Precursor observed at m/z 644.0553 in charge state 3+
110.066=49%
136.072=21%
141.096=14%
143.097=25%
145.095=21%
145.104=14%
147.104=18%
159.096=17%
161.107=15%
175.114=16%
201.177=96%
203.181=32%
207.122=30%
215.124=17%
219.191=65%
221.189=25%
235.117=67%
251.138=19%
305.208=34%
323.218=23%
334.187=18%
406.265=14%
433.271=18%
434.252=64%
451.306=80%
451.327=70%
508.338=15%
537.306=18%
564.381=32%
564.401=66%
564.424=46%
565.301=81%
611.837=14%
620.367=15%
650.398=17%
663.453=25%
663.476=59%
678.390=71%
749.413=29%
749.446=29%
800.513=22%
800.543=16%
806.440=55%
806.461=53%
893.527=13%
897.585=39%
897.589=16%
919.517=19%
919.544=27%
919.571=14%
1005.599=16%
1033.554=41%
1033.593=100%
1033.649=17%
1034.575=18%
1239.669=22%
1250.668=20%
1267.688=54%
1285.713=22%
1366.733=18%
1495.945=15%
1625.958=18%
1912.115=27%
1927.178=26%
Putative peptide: (+304.21)-EMIAGLNPHVIK(+304.21) [confident]
Modifications: an iTRAQ 8-plex tag on the N-terminus and an iTRAQ 8-plex tag on K12
Formula: C73[13C]14H148N22[15N]2O22S
Monoisotopic mass: 1929.1331 Da
Error: +5.7 ppm
Backbone bonds with an ion: 10 of 11
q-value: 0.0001
Precursor neutral mass: 1929.144 Da
Residues the ladder does not order: I11-K12
Peak identities:
- internal-PHV, 334.187
- a1, 406.265
- b1, 434.252
- a2, 537.306
- y2, 564.401
- b2, 565.301
- a3, 650.398
- y3, 663.476
- b3, 678.390
- b4, 749.413
- y4, 800.543
- b5, 806.440
- y5, 897.585
- b6, 919.517
- b7, 1033.554
- b9-NH3, 1250.668
- b9, 1267.688
- b10, 1366.733

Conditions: The sample was taken from Arachis hypogaea. The proteins were cleaved with trypsin. The measurements were made on TripleTOF 5600.